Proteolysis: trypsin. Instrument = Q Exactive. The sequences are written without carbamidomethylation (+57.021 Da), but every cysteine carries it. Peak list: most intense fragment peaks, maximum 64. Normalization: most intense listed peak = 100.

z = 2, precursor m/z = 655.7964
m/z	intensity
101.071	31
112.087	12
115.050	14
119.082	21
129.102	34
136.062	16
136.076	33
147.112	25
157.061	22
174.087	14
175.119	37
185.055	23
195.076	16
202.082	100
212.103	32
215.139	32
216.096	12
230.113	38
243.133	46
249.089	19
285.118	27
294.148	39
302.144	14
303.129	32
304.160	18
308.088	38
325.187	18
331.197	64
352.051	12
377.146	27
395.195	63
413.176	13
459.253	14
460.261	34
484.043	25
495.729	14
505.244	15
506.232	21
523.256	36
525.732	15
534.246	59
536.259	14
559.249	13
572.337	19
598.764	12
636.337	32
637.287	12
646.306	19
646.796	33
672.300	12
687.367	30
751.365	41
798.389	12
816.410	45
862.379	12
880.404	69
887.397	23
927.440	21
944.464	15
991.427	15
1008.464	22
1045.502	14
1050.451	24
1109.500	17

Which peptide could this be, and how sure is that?
SNTQEDIQTM(+15.99)K - near certain

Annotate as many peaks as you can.
y1+ 147.112; y2+ 294.148; y3+ 395.195; y4+ 523.256; y5+ 636.337; y6+ 751.365; y7+ 880.404; y8+ 1008.464; b2+ 202.082; b3+ 303.129; y1-H2O+ 129.102; y3-CH4SO+ 331.197; y4-CH4SO+ 459.253; y4-H2O+ 505.244; y4-NH3+ 506.232; y5-CH4SO+ 572.337; y6-CH4SO+ 687.367; y7-CH4SO+ 816.410; y8-CH4SO+ 944.464; y8-H2O++ 495.729; b2-NH3+ 185.055; b3-H2O+ 285.118; b4-H2O+ 413.176; a2+ 174.087; p-H2O++ 646.796; internal QTM(+15.99) 377.146; imm Q 101.071